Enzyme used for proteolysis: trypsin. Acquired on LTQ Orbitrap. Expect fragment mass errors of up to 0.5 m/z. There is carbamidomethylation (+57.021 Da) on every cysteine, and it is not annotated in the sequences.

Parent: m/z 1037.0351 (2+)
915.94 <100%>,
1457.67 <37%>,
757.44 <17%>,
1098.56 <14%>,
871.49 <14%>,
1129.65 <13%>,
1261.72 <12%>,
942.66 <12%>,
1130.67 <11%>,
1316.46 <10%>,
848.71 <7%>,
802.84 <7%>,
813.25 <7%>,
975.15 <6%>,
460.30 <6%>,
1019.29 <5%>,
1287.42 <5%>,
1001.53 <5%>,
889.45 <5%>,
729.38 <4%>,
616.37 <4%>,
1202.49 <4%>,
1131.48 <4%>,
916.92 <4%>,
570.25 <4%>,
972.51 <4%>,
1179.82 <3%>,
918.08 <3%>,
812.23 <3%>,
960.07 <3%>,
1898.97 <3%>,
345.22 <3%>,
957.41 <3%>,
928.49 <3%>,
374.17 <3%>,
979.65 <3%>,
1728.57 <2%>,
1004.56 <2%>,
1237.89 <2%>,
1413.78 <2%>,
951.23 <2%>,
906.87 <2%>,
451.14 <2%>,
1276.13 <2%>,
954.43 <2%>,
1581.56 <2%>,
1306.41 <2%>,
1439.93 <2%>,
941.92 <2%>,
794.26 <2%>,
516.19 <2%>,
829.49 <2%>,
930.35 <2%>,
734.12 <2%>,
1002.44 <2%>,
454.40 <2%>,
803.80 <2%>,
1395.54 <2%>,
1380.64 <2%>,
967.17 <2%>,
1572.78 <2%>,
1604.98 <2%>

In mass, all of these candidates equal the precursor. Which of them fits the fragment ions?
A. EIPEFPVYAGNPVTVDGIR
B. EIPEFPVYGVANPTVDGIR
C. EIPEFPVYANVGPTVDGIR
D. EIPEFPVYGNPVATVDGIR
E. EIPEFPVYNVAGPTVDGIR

EIPEFPVYGVANPTVDGIR, listed as B. b and y ions with a match: 16 for A, 22 for B, 18 for C, 16 for D and 18 for E.

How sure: 99%
Ions assigned: 345.22 (y3) | 451.14 (b4-H2O) | 460.30 (y4) | 616.37 (b5) | 729.38 (y14²⁺) | 757.44 (y7) | 802.84 (y15²⁺) | 812.23 (b7) | 871.49 (y8) | 915.94 (y17²⁺) | 942.66 (y9) | 957.41 (b8-H2O) | 972.51 (y18²⁺) | 1004.56 (a9) | 1098.56 (y11) | 1202.49 (b11) | 1261.72 (y12) | 1316.46 (b12) | 1413.78 (b13) | 1457.67 (y14) | 1898.97 (b18)